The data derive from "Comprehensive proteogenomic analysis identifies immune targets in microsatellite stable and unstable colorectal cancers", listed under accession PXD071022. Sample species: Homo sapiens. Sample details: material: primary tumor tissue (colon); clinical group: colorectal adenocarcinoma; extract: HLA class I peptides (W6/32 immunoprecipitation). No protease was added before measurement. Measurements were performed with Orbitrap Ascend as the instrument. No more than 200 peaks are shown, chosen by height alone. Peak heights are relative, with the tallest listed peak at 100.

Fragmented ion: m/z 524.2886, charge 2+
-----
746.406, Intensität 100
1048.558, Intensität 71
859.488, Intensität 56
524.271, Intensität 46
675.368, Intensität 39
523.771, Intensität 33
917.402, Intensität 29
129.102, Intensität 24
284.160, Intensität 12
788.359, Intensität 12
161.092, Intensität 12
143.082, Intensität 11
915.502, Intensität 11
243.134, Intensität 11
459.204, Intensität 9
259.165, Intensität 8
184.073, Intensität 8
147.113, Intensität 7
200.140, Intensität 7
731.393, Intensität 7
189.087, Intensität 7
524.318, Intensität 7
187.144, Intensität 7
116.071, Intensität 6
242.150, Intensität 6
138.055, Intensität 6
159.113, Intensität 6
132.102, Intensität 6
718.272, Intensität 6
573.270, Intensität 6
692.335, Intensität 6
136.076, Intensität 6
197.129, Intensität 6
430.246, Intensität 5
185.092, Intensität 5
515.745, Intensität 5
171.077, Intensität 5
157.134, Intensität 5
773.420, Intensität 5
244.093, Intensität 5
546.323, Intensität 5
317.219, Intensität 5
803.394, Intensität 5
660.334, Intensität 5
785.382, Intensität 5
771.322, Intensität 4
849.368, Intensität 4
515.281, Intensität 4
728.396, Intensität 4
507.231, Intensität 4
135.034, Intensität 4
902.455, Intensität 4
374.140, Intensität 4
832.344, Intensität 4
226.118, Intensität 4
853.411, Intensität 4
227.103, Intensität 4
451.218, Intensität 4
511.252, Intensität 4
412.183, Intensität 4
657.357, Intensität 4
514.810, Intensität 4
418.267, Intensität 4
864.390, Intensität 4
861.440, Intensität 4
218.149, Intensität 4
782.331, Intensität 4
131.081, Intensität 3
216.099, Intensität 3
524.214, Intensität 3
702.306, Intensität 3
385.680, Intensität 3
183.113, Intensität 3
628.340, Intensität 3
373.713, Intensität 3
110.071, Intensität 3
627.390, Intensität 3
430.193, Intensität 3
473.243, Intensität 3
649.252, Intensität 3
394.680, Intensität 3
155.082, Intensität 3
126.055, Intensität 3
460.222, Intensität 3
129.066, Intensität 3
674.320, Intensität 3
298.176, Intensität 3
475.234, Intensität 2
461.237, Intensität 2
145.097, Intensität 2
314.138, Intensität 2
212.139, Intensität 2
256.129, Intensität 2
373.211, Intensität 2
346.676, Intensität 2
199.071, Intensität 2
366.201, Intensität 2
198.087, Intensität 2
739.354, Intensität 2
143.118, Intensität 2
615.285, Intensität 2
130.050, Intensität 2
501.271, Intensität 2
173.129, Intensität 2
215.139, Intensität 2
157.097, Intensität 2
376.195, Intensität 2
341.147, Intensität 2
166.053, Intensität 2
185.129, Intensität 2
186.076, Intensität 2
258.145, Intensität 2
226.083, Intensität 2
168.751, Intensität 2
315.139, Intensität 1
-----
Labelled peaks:
  147.113 y_1
  218.149 y_2
  317.219 y_3
  418.267 y_4
  546.323 y_5
  675.368 y_6
  746.406 y_7
  859.488 y_8
  430.246 y_8^2+
  189.087 b_2
  373.211 b_4
  129.102 y_1-18
  200.140 y_2-18
  657.357 y_6-18
  728.396 y_7-18
  171.077 b_2-18
  284.160 b_3-18
  161.092 a_2
  515.281 p-18^2+
  430.193 int. AEQT
Proposed peptide: STIAEQTVAK
Confidence in the match: 0.99
Mods: none
Share of listed intensity explained: 36%
Bond coverage: 8 of 9
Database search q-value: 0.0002
Protein match: Serine/threonine-protein kinase SIK2 (SIK2, Q9H0K1)
Location: 358-367
Taxon: Homo sapiens
Measured neutral mass: 1046.563 Da
Order taken from the database: S1-T2